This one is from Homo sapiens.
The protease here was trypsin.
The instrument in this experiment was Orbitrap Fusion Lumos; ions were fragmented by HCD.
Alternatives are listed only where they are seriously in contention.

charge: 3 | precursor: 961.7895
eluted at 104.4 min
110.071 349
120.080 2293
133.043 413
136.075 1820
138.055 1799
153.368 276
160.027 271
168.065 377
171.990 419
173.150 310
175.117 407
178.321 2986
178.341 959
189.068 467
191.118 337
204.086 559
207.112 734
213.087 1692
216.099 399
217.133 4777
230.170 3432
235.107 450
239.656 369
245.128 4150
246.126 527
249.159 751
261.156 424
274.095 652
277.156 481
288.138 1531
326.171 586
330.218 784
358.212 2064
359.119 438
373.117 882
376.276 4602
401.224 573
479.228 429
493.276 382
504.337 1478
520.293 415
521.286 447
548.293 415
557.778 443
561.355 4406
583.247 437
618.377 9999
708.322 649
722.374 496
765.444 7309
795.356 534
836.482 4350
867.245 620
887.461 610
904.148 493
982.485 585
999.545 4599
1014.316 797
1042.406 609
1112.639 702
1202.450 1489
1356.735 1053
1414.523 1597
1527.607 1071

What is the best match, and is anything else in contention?
MGVLFC(cam)SSC(cam)C(cam)PDLPFIYAFGGQK(tmt)
ID confidence: secure

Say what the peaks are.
{"120.08": "imm F", "133.04": "imm C(cam)", "136.08": "imm Y", "189.07": "b2", "207.11": "internal-YA-CO", "213.09": "internal-PD", "217.13": "internal-PF-CO", "230.17": "tag ion", "235.11": "internal-YA", "245.13": "internal-PF", "249.16": "internal-IY-CO", "277.16": "internal-IY", "288.14": "b3", "326.17": "internal-PDL", "358.21": "internal-LPF", "373.12": "internal-C(cam)PD", "376.28": "y1", "401.22": "b4", "504.34": "y2", "520.29": "a5", "548.29": "b5", "561.36": "y3", "618.38": "y4", "708.32": "b6", "765.44": "y5", "795.36": "b7", "836.48": "y6", "999.55": "y7", "1042.41": "b9", "1112.64": "y8", "1202.45": "b10", "1356.74": "y10", "1414.52": "b12", "1527.61": "b13"}

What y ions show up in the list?
y1, y2, y3, y4, y5, y6, y7, y8 and y10.

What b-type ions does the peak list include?
b2, b3, b4, b5, b6, b7, b9, b10, b12 and b13.